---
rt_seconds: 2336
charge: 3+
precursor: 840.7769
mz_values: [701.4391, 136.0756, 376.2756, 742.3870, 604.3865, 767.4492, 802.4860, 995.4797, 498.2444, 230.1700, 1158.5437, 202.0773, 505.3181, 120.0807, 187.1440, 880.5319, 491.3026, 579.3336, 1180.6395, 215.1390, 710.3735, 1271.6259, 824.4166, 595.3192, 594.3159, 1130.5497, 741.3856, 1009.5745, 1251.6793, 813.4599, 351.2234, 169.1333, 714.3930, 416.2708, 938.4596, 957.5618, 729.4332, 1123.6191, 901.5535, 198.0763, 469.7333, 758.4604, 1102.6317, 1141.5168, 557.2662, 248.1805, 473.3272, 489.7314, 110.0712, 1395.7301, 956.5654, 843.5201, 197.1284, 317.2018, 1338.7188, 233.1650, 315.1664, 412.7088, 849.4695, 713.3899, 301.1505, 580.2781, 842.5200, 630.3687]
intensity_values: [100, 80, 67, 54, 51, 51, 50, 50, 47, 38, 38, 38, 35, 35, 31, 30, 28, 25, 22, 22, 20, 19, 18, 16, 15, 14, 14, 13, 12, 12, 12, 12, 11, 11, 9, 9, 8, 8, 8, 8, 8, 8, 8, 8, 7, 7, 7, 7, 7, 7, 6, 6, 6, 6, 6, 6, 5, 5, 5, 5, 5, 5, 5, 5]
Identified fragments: 376.2756 is y1, 505.3181 is y2, 604.3865 is y3, 701.4391 is y4, 351.2234 is y4²⁺, 802.4860 is y5, 901.5535 is y6, 1102.6317 is y8, 317.2018 is b1, 416.2708 is b2, 579.3336 is b3, 710.3735 is b4, 824.4166 is b5, 938.4596 is b6, 995.4797 is b7, 1158.5437 is b8, 1271.6259 is b9, 1141.5168 is b8-NH3, 1130.5497 is a8, 169.1333 is PV-CO internal, 197.1284 is PV internal, 301.1505 is SNV internal, 315.1664 is NVT internal, 120.0807 is imm(F), 136.0756 is imm(Y), 230.1700 is cleaved tag
ID: (+229.16)-SVYMNNGYLFSNVTPVEK(+229.16) (confidence 0.99)
Molecular formula: C109[13C]8H180N24[15N]2O33S
Precursor mass error: -1.9 ppm
Share of listed intensity explained: 56%
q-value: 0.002

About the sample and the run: The sample was taken from Chryseobacterium sp. P567. Sample details: strain: WX1; material: cells; time: 24 h; medium: doxycycline degradation medium. Digestion: trypsin. Acquisition: HCD on Orbitrap Exploris 480.